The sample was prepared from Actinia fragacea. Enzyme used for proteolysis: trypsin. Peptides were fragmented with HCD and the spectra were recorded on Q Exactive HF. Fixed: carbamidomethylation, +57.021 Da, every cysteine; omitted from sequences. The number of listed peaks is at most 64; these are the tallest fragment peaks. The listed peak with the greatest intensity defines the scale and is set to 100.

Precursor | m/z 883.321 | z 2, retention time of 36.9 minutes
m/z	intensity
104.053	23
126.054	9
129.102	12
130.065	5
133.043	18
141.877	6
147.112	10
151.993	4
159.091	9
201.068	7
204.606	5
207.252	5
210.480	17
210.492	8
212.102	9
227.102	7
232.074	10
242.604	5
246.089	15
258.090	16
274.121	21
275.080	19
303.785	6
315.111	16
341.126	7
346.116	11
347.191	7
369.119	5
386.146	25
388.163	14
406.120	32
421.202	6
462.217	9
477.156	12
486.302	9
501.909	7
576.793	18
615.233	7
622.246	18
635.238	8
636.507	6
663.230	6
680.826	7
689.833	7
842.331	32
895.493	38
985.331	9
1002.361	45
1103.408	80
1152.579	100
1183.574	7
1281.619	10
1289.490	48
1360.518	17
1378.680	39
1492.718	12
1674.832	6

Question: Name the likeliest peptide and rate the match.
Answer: MNCAWTCGYCDAEK
Est. probability: 0.99
Close rivals: n/a

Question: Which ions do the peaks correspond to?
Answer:
y1: 147.112
y3: 347.191
y4: 462.217
y5: 622.246
y7: 842.331
y8: 1002.361
y9: 1103.408
y10: 1289.490
y11: 1360.518
b2: 246.089
b3: 406.120
b4: 477.156
b5: 663.230
y1-H2O: 129.102
y8-NH3: 985.331
a5: 635.238
internal-CA: 232.074
internal-NC: 275.080
internal-NCA: 346.116
immonium M: 104.053
immonium C(cam): 133.043
immonium W: 159.091

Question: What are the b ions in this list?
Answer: b2, b3, b4 and b5.

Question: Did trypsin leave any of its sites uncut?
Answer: It has none.

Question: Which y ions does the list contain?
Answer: y1, y3, y4, y5, y7, y8, y9, y10 and y11.

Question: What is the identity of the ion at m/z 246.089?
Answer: The peak at m/z 246.089 is assigned to b2, which represents the first 2 residues (MN), charge 1+.